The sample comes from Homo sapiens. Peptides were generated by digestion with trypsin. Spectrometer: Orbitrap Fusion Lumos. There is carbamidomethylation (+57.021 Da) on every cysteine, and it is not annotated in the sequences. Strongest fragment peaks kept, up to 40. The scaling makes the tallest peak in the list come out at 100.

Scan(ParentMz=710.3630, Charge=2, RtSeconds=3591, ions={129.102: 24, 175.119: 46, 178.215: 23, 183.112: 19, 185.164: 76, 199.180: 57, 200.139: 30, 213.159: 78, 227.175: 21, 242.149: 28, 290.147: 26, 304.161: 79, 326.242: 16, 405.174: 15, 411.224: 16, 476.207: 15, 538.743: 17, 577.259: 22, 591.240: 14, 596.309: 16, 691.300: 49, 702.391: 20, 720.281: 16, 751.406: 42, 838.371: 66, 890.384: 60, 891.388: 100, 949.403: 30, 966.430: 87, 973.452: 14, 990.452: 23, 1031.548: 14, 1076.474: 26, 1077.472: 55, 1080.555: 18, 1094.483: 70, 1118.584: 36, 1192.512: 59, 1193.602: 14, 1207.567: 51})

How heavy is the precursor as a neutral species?
The value is 1418.711 Da, the product of (m/z − 1.00728) and 2.

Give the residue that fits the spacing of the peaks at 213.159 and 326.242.
A residue mass of 113.084, that of leucine or isoleucine (L/I), matches the observed gap of 113.083.

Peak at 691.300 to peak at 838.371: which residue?
The residue mass of phenylalanine (F) is 147.068, which matches the gap of 147.071.

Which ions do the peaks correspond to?
966.430 y8, 304.161 y2, 213.159 b2, 185.164 a2, 1094.483 y9, 838.371 y7, 1077.472 y9-NH3, 1207.567 y10, 691.300 y6, 175.119 y1, 949.403 y8-NH3, 242.149 internal-LQ, 1076.474 y9-H2O, 577.259 y5, 538.743 y9-H2O^2, 326.242 b3, 476.207 y4

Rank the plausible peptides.
VLLQQFNTGDER
Confidence in the match: 99%
Other contenders: none in contention
Apparently also in the isolation window: ILDSVGIEADDDR/2 at m/z 709.34, with 227.175 b2, 290.147 y2, 405.174 y3, 591.240 y5, 720.281 y6, 890.384 y8